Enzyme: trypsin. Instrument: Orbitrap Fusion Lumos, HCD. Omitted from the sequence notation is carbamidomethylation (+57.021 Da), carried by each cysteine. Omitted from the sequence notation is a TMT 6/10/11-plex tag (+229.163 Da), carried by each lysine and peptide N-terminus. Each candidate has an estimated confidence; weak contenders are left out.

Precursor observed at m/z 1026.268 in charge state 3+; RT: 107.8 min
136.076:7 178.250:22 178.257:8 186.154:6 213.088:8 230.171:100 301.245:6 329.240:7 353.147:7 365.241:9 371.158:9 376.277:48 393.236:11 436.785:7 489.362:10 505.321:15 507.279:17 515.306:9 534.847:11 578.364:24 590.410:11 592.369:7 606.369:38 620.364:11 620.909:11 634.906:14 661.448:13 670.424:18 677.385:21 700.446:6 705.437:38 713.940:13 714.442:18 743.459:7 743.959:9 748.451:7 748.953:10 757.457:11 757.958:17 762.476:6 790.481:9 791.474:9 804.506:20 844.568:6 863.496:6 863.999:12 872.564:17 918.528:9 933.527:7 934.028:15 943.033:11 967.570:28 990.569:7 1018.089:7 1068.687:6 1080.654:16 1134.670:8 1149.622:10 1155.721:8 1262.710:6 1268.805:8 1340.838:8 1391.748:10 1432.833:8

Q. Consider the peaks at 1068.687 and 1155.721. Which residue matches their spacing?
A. The interval measures 87.034 and matches serine (S), residue mass 87.032.

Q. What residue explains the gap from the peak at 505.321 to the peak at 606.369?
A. The spacing of 101.048 matches threonine (T), whose residue mass is 101.048.

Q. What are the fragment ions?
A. {"376.277": "y1", "505.321": "y2", "606.369": "y3", "705.437": "y4", "804.506": "y5", "967.570": "y6", "1080.654": "y7", "329.240": "b1", "515.306": "b3", "872.564": "b4", "436.785": "b4(2+)", "1068.687": "b6", "534.847": "b6(2+)", "1155.721": "b7", "578.364": "b7(2+)", "1268.805": "b8", "634.906": "b8(2+)", "670.424": "b9(2+)", "713.940": "b10(2+)", "757.457": "b11(2+)", "863.496": "b13(2+)", "748.451": "b11-18(2+)", "933.527": "b15-18(2+)", "934.028": "b15-17(2+)", "990.569": "b16-17(2+)", "301.245": "a1", "844.568": "a4", "213.088": "int(PD)", "371.158": "int(PDGT)", "136.076": "Y immonium", "230.171": "tag ion", "714.442": "b10(2+)+i", "748.953": "b11-18(2+)+i", "757.958": "b11(2+)+i", "863.999": "b13(2+)+i"}

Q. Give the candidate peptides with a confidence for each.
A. VGEKPVSIASSPDGTILYVVTEK (confidence 99%)